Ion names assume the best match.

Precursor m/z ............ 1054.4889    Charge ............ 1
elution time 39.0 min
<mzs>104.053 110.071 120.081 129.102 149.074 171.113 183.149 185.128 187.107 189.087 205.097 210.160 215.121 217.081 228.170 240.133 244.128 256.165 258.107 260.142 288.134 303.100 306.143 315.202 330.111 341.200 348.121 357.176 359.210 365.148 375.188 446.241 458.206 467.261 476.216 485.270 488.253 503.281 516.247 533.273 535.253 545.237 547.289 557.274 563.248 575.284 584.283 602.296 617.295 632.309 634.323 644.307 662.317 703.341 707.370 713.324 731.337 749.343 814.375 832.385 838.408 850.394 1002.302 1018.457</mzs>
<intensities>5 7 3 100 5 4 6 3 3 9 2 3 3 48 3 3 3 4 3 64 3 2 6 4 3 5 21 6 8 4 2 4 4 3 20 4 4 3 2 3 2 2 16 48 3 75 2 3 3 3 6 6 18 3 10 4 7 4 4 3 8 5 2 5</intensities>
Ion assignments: 205.097 -> y1 +W | 306.143 -> y2 +T | 707.370 -> y6 | 838.408 -> y7 +M | 217.081 -> b2 +SE | 348.121 -> b3 +M | 476.216 -> b4 +K | 575.284 -> b5 +V | 662.317 -> b6 +S | 749.343 -> b7 +S | 850.394 -> b8 +T | 288.134 -> y2-H2O | 458.206 -> b4-H2O | 557.274 -> b5-H2O | 644.307 -> b6-H2O | 731.337 -> b7-H2O | 832.385 -> b8-H2O | 189.087 -> a2 | 547.289 -> a5 | 634.323 -> a6 | 187.107 -> internal VS | 228.170 -> internal KV | 260.142 -> internal MK | 315.202 -> internal KVS | 359.210 -> internal MKV | 375.188 -> internal VSST | 446.241 -> internal MKVS | 488.253 -> internal EMKV | 104.053 -> imm M
Call: SEMKVSSTW (99%)
Molecular formula: C45H71N11O16S

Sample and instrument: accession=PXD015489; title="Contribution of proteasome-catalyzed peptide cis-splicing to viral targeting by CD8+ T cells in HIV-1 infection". The sample was prepared from Homo sapiens. Cells lysed, HLA-I complexes immunoprecipitated with W6/32, peptides acid-eluted, RP-HPLC fractionated (odd/even pools without beta2-microglobulin), label-free LC-MS/MS on Orbitrap Fusion Lumos with de novo sequencing. Experimental condition: strain: C8166; material: T cell line cells; treatment: uninfected; extract: HLA class I-bound peptides (W6/32 immunoprecipitation). Note that the peptides were measured with no protease digestion. MS instrument: Orbitrap Fusion Lumos.